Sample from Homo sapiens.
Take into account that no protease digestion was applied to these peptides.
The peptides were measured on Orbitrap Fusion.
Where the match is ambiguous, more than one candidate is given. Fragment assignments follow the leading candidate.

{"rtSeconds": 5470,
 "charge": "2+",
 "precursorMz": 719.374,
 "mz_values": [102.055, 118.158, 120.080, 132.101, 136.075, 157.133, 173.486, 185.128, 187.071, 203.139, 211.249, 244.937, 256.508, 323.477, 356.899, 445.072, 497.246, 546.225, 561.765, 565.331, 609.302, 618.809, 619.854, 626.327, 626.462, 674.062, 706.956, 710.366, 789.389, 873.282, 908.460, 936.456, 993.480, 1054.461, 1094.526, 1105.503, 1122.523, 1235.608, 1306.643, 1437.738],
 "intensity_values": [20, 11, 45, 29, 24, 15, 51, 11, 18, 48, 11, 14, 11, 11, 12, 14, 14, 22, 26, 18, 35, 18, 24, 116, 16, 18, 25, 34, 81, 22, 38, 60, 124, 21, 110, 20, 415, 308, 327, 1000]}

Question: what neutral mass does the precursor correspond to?
Take the m/z, subtract 1.00728, multiply what remains by 2, and you get 1436.733 Da.

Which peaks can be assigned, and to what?
y1 +L = 132.101; y2 +A = 203.139; b6 = 626.327; b7 +Y = 789.389; b8 +F = 936.456; b9 +G = 993.480; b9^2 = 497.246; b10 +E = 1122.523; b10^2 = 561.765; b11 +I = 1235.608; b12 +A = 1306.643; y2-H2O = 185.128; b6-NH3 = 609.302; b10-NH3 = 1105.503; a8 = 908.460; a10 = 1094.526; parent-H2O^2 = 710.366; parent = 1437.738; int(GE) = 187.071; imm. E = 102.055; imm. F = 120.080; imm. Y = 136.075

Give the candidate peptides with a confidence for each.
RLGPSDYFGEIAL, 0.99

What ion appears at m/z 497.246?
That's b9^2 at m/z 497.246, in other words the first 9 residues (RLGPSDYFG), charge 2+.

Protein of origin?
cAMP-dependent protein kinase type I-beta regulatory subunit (PRKAR1B, P31321), residues 317 to 329; number of other genes with the same peptide: 1.

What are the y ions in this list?
y1 and y2.

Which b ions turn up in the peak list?
b6, b7, b8, b9, b10, b11 and b12.